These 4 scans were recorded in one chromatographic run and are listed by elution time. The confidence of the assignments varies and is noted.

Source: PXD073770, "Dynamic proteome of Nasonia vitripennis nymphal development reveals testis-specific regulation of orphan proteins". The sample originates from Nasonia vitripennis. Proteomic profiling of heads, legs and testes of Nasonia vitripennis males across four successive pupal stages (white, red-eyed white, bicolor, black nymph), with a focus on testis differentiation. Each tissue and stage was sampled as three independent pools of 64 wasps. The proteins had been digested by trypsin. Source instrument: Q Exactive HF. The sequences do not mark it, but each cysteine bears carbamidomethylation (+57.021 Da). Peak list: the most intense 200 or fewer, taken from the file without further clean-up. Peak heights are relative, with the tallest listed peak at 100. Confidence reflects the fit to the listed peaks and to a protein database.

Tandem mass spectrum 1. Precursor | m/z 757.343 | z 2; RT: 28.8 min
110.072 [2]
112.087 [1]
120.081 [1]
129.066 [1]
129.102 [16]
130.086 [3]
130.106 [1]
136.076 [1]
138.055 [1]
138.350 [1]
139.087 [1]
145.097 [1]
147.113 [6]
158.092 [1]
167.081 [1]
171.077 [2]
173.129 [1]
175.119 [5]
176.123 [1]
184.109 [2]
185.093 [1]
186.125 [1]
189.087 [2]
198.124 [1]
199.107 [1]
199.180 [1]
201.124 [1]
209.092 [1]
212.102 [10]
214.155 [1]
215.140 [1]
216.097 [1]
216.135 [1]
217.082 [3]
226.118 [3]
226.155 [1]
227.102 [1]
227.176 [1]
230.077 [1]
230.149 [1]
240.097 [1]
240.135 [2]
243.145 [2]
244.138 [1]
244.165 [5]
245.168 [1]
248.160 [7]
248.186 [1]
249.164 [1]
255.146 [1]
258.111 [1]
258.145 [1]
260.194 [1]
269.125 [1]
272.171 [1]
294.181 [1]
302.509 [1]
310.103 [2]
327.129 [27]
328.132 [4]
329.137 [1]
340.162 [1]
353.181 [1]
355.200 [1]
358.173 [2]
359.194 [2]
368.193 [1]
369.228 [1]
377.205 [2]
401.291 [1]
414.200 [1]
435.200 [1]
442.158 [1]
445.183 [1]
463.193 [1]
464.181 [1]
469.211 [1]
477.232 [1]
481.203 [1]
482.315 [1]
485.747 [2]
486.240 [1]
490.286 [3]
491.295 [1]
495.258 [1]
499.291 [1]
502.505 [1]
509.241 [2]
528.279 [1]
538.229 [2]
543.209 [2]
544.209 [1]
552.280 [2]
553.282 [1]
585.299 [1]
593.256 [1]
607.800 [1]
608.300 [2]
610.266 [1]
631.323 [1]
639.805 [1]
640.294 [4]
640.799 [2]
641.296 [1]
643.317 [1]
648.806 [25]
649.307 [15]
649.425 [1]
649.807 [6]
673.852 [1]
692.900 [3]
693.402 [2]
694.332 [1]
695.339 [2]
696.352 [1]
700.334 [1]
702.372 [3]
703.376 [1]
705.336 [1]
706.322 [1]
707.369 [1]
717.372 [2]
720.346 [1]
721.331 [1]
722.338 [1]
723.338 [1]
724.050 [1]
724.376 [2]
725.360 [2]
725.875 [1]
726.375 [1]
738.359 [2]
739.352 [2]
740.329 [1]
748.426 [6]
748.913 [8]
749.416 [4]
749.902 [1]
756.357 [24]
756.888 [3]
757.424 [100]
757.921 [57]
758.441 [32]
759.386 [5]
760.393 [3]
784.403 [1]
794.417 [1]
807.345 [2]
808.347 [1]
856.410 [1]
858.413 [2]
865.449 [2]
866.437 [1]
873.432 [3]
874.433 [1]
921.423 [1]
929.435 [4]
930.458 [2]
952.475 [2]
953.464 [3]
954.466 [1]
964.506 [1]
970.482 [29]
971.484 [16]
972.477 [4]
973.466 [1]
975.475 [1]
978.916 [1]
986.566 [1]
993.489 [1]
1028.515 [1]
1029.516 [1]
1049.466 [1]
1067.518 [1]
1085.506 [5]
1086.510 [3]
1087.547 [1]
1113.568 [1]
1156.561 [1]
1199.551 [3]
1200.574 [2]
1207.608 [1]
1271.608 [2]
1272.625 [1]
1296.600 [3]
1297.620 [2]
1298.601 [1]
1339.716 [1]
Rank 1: TDPNDPNGPDLETK selected as M+1 [99%]
Modifications: none
Theoretical neutral mass: 1511.6740 Da
Interpreted peaks: 147.113 y1, 248.160 y2, 377.205 y3, 490.286 y4, 702.372 y6, 759.386 y7, 873.432 y8, 970.482 y9, 485.747 y9^2+, 1085.506 y10, 1199.551 y11, 1296.600 y12, 648.806 y12^2+, 706.322 y13^2+, 217.082 b2, 543.209 b5, 129.102 y1-H2O, 130.086 y1-NH3, 230.149 y2-H2O, 359.194 y3-H2O, 856.410 y8-NH3, 952.475 y9-H2O, 953.464 y9-NH3, 477.232 y9-NH3^2+, 639.805 y12-H2O^2+, 640.294 y12-NH3^2+, 189.087 a2, 269.125 PNG internal, 327.129 DPN internal, 442.158 DPND internal, 481.203 PNGPD internal, 130.106 y1-H2O 13C, 249.164 y2 13C, 328.132 DPN internal 13C, 329.137 DPN internal 13C2, 544.209 b5 13C, 640.799 y12-NH3^2+ 13C, 641.296 y12-NH3^2+ 13C2, 649.307 y12^2+ 13C, 649.807 y12^2+ 13C2, 703.376 y6 13C, 760.393 y7 13C, 874.433 y8 13C, 954.466 y9-NH3 13C, 971.484 y9 13C, 1086.510 y10 13C

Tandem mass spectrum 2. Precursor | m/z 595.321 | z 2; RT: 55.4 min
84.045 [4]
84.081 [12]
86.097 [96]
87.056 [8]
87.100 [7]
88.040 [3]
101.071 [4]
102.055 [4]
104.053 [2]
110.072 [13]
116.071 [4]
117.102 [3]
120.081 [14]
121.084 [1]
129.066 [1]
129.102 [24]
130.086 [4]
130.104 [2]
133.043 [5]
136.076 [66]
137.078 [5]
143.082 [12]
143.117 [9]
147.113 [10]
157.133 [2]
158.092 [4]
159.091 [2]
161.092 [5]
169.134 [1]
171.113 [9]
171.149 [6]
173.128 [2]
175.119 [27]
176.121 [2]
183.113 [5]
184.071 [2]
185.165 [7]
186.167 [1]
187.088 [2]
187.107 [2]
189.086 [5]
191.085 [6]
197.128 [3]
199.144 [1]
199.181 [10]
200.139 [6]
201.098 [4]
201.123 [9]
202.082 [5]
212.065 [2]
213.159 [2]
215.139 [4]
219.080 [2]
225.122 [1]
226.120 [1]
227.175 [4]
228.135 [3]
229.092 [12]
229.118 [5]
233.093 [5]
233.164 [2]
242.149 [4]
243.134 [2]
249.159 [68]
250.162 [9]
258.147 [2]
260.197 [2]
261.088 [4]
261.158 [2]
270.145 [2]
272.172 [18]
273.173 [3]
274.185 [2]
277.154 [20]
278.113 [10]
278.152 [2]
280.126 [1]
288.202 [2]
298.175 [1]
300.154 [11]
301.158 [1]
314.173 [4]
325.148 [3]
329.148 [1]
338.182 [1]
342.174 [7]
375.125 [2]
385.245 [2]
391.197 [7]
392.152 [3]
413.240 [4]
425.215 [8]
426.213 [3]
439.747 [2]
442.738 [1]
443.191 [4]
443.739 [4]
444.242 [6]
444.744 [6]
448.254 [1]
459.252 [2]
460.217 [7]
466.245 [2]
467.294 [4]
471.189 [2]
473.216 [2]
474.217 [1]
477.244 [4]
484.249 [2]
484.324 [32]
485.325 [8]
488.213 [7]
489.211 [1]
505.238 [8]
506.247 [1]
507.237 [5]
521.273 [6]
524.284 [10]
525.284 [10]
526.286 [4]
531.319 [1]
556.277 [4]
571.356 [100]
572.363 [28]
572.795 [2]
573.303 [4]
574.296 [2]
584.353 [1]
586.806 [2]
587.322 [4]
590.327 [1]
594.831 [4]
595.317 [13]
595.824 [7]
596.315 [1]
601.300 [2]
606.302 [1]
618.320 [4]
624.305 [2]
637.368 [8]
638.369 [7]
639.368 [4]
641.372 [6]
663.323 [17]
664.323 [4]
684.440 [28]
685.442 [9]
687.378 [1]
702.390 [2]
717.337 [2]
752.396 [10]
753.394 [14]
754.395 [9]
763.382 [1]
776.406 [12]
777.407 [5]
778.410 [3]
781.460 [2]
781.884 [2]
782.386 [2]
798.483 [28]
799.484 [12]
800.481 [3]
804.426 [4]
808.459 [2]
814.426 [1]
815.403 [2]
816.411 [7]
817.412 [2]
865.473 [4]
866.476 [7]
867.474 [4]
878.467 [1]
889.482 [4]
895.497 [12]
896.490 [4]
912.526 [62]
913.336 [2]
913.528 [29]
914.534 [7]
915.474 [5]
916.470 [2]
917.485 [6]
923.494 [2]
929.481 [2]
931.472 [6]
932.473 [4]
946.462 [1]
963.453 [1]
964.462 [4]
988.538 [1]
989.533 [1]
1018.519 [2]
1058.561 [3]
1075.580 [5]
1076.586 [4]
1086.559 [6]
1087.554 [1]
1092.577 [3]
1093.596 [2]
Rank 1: VAEILGVSNMR selected as M+1 [60%]
Interpreted peaks: 175.119 y1, 507.237 y4, 606.302 y5, 663.323 y6, 776.406 y7, 889.482 y8, 171.113 b2, 300.154 b3, 413.240 b4, 158.092 y1-NH3, 865.473 b9-H2O, 143.117 a2, 385.245 a4, 84.045 imm E-H2O, 86.097 imm L/I, 87.056 imm N, 102.055 imm E, 104.053 imm M, 87.100 imm L/I 13C, 176.121 y1 13C, 301.158 b3 13C, 664.323 y6 13C, 777.407 y7 13C, 778.410 y7 13C2, 866.476 b9-H2O 13C, 867.474 b9-H2O 13C2

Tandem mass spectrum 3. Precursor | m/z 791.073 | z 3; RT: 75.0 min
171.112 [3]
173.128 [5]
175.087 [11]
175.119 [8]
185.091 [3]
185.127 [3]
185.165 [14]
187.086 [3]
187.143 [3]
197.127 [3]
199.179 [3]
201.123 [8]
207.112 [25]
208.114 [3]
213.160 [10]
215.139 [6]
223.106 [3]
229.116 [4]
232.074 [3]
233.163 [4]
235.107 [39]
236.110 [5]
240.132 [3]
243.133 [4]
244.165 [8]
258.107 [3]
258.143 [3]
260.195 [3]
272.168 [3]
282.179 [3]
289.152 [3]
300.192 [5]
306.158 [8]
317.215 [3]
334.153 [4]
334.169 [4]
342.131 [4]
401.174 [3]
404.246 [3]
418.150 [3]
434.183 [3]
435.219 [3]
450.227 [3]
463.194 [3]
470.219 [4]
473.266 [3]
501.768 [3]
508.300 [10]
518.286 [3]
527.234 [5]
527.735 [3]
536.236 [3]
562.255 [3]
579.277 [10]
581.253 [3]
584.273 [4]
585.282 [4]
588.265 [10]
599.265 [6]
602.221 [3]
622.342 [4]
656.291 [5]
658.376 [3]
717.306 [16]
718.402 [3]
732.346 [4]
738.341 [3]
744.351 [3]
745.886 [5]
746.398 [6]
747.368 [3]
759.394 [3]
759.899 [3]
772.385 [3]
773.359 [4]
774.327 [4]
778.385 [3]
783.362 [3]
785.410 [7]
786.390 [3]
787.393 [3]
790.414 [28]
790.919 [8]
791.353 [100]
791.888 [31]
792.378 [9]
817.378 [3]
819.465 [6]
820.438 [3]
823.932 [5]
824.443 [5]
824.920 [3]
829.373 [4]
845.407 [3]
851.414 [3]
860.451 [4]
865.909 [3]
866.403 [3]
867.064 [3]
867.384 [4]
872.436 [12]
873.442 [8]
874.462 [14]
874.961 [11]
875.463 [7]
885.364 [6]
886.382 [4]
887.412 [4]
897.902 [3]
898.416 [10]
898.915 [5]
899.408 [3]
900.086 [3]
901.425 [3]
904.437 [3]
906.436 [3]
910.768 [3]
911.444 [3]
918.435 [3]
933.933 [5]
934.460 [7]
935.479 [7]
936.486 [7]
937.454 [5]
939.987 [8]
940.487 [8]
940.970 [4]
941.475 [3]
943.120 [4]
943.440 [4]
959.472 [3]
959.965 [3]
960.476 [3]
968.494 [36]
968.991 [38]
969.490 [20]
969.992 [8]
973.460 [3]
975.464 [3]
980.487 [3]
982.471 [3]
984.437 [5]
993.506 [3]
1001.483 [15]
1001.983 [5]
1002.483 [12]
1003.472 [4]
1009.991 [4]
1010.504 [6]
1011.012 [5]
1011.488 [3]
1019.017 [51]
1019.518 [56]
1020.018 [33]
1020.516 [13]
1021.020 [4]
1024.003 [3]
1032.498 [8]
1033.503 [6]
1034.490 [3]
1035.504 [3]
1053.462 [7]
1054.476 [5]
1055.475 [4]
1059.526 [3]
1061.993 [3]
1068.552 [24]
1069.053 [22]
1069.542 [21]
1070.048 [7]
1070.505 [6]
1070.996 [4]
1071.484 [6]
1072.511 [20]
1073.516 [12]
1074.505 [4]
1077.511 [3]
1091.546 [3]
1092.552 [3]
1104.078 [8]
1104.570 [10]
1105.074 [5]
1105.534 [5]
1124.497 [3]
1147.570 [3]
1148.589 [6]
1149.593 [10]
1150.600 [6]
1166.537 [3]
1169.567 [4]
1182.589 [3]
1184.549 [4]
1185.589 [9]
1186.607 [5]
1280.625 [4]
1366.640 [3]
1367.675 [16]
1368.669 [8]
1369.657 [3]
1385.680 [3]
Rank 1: YAVTGMTESVRNELTSLNSGIK selected as M+1 [90%]
Modifications: none
Theoretical neutral mass: 2369.1897 Da
Source protein: Uncharacterized protein (A0A7M7GA16)
Protein's organism: Nasonia vitripennis
Interpreted peaks: 260.195 y2, 317.215 y3, 404.246 y4, 518.286 y5, 718.402 y7, 819.465 y8, 823.932 y15^2+, 874.462 y16^2+, 939.987 y17^2+, 968.494 y18^2+, 1019.017 y19^2+, 1068.552 y20^2+, 1104.078 y21^2+, 235.107 b2, 334.169 b3, 435.219 b4, 300.192 y3-NH3, 959.472 y18-H2O^2+, 1010.504 y19-NH3^2+, 1059.526 y20-H2O^2+, 918.435 b17-NH3^2+, 975.464 b18-NH3^2+, 207.112 a2, 240.132 VTG-H2O internal, 258.143 VTG internal, 208.114 a2 13C, 236.110 b2 13C, 874.961 y16^2+ 13C, 875.463 y16^2+ 13C2, 940.487 y17^2+ 13C, 959.965 y18-H2O^2+ 13C, 968.991 y18^2+ 13C, 969.490 y18^2+ 13C2, 969.992 y18^2+ 13C3, 1011.012 y19-NH3^2+ 13C, 1019.518 y19^2+ 13C, 1020.018 y19^2+ 13C2, 1020.516 y19^2+ 13C3, 1069.053 y20^2+ 13C, 1104.570 y21^2+ 13C, 1105.074 y21^2+ 13C2

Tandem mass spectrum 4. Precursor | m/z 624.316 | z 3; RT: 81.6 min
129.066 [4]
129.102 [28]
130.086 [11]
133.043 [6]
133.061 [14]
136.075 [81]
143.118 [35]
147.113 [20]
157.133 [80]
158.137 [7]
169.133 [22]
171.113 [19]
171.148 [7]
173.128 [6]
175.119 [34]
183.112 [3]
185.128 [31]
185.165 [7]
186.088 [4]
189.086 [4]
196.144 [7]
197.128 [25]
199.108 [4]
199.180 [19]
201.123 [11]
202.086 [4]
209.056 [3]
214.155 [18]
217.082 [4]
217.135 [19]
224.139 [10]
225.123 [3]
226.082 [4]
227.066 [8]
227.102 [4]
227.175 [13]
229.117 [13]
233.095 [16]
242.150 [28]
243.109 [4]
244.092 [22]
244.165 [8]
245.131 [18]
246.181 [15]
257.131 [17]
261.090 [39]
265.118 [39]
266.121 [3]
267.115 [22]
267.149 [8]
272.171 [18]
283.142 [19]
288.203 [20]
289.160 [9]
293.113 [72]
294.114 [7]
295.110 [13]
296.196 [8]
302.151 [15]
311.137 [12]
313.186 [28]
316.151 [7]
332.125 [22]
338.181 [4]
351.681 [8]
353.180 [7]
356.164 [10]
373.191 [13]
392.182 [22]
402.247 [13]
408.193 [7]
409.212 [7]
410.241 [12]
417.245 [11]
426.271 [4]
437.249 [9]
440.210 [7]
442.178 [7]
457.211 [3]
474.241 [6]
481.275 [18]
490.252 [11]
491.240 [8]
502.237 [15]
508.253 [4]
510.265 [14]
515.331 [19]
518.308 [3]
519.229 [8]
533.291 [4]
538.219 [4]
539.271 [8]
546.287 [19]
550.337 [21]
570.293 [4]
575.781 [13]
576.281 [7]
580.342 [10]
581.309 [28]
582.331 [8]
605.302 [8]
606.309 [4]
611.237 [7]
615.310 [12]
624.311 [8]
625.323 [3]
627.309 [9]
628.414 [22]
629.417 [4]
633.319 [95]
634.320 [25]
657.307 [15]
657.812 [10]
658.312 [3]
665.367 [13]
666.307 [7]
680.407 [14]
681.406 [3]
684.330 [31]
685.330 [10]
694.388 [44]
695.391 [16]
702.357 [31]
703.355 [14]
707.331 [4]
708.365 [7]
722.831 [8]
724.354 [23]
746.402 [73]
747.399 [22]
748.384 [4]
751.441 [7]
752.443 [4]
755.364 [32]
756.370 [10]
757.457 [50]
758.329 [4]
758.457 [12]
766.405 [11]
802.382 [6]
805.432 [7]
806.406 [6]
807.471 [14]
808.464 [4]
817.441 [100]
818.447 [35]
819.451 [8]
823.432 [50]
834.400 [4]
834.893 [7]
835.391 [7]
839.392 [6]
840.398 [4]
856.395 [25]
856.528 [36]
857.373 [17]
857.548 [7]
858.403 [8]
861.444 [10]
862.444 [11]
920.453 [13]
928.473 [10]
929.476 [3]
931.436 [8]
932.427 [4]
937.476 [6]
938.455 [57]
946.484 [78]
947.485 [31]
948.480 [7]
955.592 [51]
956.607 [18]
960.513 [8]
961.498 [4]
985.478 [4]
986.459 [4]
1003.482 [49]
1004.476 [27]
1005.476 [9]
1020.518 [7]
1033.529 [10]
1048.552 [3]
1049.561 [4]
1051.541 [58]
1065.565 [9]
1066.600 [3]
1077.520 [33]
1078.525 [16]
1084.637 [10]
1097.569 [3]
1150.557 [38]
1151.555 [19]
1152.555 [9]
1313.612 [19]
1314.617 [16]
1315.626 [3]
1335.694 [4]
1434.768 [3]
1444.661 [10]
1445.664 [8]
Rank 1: ALQLMYFFTAGHDEVK selected as M+1 [99%]
Modifications: none
Theoretical neutral mass: 1868.9131 Da
Source protein: Obg-like ATPase 1 (A0A7M7LS78)
Protein's organism: Nasonia vitripennis
Interpreted peaks: 147.113 y1, 246.181 y2, 490.252 y4, 627.309 y5, 684.330 y6, 755.364 y7, 1003.482 y9, 1150.557 y10, 575.781 y10^2+, 1313.612 y11, 657.307 y11^2+, 1444.661 y12, 722.831 y12^2+, 185.128 b2, 313.186 b3, 426.271 b4, 129.102 y1-H2O, 130.086 y1-NH3, 839.392 y8-NH3, 985.478 y9-H2O, 986.459 y9-NH3, 834.400 y14-H2O^2+, 834.893 y14-NH3^2+, 702.357 b6-H2O, 157.133 a2, 373.191 QLM internal, 408.193 LMY internal, 442.178 MYF internal, 136.075 imm Y, 158.137 a2 13C, 576.281 y10^2+ 13C, 657.812 y11^2+ 13C, 658.312 y11^2+ 13C2, 685.330 y6 13C, 703.355 b6-H2O 13C, 756.370 y7 13C, 835.391 y14-NH3^2+ 13C, 840.398 y8-NH3 13C, 1151.555 y10 13C, 1152.555 y10 13C2, 1314.617 y11 13C, 1315.626 y11 13C2, 1445.664 y12 13C